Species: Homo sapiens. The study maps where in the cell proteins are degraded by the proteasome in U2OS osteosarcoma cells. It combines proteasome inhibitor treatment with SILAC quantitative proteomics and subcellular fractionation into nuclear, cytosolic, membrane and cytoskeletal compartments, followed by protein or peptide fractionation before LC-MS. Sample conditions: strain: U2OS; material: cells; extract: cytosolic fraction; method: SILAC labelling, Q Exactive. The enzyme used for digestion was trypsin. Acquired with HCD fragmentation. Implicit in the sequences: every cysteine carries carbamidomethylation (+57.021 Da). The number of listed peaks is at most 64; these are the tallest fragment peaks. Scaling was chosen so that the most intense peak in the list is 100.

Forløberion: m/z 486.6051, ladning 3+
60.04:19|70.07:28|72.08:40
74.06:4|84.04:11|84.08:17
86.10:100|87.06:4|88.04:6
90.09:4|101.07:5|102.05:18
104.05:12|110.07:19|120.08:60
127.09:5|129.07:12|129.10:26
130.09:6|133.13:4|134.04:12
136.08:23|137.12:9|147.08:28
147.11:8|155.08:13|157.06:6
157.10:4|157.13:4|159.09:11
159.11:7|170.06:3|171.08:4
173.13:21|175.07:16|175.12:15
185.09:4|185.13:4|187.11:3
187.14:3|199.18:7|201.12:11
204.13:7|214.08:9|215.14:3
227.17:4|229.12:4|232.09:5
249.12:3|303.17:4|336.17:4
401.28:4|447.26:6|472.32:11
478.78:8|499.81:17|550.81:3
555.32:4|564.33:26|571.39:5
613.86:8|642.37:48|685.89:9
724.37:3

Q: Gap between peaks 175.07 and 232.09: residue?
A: Difference 57.02, in line with glycine (G) (residue mass 57.02).

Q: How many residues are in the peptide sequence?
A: 14 residues in total.

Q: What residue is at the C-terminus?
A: R, that is, arginine.

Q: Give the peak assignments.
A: 175.12 -> y1 +R, 401.28 -> y3 +LI, 472.32 -> y4 +A, 571.39 -> y5 +V, 499.81 -> y9^2, 564.33 -> y10^2 +E, 613.86 -> y11^2 +V, 642.37 -> y12^2 +G, 685.89 -> y13^2 +S, 175.07 -> b2 +SS, 232.09 -> b3 +G, 555.32 -> y10-H2O^2, 157.06 -> b2-H2O, 214.08 -> b3-H2O, 60.04 -> a1, 147.08 -> a2, 129.10 -> int. GV-CO, 157.10 -> int. GV, 157.13 -> int. AL-CO, 185.13 -> int. AL, 199.18 -> int. LI-CO, 201.12 -> int. VE-CO, 227.17 -> int. LI, 229.12 -> int. VE, 72.08 -> imm(V), 84.04 -> imm(E-H2O), 86.10 -> imm(L/I), 88.04 -> imm(D), 102.05 -> imm(E)

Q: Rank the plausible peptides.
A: SSGVEGRDVVALIR
How sure: 99%

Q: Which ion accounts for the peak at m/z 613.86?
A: The peak at m/z 613.86 is the ion y11^2, which here means the last 11 residues (VEGRDVVALIR), charge 2+.

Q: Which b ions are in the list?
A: b2 and b3.

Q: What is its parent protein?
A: Hexokinase-2 (HK2, P52789), residues 177 to 190.